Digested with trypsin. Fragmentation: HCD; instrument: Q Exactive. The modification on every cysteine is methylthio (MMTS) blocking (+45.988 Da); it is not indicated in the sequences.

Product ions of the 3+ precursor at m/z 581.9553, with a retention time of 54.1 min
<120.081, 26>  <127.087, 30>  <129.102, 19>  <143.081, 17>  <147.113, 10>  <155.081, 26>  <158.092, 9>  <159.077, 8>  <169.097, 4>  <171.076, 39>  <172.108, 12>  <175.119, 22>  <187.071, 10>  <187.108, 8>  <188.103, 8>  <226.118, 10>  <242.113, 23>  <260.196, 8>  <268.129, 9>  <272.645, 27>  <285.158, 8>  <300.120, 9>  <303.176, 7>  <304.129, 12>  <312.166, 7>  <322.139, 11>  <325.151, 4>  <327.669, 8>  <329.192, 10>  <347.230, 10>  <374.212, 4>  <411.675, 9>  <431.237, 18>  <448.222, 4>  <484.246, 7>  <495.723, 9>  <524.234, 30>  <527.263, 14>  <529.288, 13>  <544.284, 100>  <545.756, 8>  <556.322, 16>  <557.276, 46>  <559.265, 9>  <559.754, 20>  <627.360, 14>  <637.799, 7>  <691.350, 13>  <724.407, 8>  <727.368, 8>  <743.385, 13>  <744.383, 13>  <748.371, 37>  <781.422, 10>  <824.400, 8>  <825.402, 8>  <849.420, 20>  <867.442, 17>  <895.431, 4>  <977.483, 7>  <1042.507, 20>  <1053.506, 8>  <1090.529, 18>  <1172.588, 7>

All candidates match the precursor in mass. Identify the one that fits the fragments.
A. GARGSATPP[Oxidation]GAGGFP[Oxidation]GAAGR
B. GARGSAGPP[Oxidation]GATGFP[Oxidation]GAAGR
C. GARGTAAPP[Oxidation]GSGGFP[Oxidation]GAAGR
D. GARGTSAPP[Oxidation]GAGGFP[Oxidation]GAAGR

B, peptide GARGSAGPP[Oxidation]GATGFP[Oxidation]GAAGR. Matched fragment ions of the b and y series: 10 for A, 18 for B, 10 for C and 10 for D.

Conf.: probable
Peak labels: 544.28 [y6] | 557.28 [b7] | 171.08 [P[Oxidation]G internal] | 748.37 [y8] | 127.09 [GP-CO internal] | 272.65 [y6^2] | 155.08 [GP internal] | 120.08 [immonium F] | 242.11 [P[Oxidation]GA internal] | 175.12 [y1] | 849.42 [y9] | 1090.53 [y12] | 431.24 [y5] | 143.08 [AA internal] | 867.44 [a11] | 527.26 [b13^2] | 691.35 [y7] | 226.12 [AGP internal] | 158.09 [y1-NH3] | 268.13 [GPP[Oxidation] internal] | 1053.51 [b13] | 825.40 [b10 M+1] | 824.40 [b10] | 159.08 [SA internal] | 327.67 [b8^2] | 977.48 [y11] | 303.18 [y3] | 448.22 [b11^2] | 325.15 [GPP[Oxidation]G internal] | 374.21 [y4] | 895.43 [b11]